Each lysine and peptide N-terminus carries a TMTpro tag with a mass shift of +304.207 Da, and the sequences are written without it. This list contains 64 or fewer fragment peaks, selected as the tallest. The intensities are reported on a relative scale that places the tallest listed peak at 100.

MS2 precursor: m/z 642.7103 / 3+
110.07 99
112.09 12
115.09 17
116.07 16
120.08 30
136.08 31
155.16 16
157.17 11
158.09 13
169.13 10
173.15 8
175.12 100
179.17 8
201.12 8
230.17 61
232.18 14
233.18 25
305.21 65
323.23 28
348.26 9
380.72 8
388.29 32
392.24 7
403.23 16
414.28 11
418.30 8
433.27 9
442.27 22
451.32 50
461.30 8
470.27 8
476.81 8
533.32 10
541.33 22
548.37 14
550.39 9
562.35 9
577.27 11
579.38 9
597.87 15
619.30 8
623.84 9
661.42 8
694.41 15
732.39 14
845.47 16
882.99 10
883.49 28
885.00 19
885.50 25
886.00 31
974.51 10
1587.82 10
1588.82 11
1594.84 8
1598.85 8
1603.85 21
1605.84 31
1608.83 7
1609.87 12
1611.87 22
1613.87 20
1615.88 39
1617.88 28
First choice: GASKEILSEVER
Posterior probability: 99%
Could also be: -
Theoretical neutral mass: 1925.1079 Da | Precursor mass error: +0.6 ppm | Measured neutral mass: 1925.109 Da | Order not shown by the fragments: G1-A2, S3-K4, S8-E9, V10-E11
Ion assignments: 112.09 (R-NH3 immonium), 158.09 (y(1)-NH3), 175.12 (y(1)), 305.21 (intact tag), 403.23 (y(3)), 433.27 (b(2)), 476.81 (b(4)++), 541.33 (b(5)++), 597.87 (b(6)++), 619.30 (y(5)), 732.39 (y(6)), 845.47 (y(7)), 974.51 (y(8))

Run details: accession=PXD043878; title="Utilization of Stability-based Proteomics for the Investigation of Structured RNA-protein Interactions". Source species: Homo sapiens. The sample: strain: LNCaP; material: nuclear lysate. Protein cleavage by trypsin. The peptide ions were fragmented by HCD; the mass spectrometer was Orbitrap Exploris 480.